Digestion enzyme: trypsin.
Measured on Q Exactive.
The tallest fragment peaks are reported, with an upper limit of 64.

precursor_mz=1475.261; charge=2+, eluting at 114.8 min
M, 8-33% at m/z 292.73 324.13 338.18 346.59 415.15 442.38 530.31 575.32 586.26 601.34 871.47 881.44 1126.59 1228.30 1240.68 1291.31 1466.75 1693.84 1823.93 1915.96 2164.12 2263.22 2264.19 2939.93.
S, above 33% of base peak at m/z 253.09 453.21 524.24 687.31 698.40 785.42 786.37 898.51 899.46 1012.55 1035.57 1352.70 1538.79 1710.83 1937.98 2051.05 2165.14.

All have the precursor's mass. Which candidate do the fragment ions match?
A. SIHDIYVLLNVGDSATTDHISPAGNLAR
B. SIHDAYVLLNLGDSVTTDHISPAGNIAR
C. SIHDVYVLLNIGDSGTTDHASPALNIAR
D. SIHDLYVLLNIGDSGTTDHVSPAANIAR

Answer: B

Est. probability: 99%
Marked peaks: 530.31 = y5, 601.34 = y6 +A, 698.40 = y7 +P, 785.42 = y8 +S, 898.51 = y9 +I, 1035.57 = y10 +H, 1352.70 = y13 +TTD, 1538.79 = y15 +SV, 1710.83 = y17 +GD, 1823.93 = y18 +L, 1937.98 = y19 +N, 2051.05 = y20 +L, 2164.12 = y21 +L, 2263.22 = y22 +V, 338.18 = b3 +SIH, 453.21 = b4 +D, 524.24 = b5 +A, 687.31 = b6 +Y, 786.37 = b7 +V, 899.46 = b8 +L, 1012.55 = b9 +L, 1126.59 = b10 +N, 881.44 = b8-H2O, 1466.75 = parent-NH3^2, 253.09 = internal-HD, 324.13 = internal-HDA, 2165.14 = y21 isotope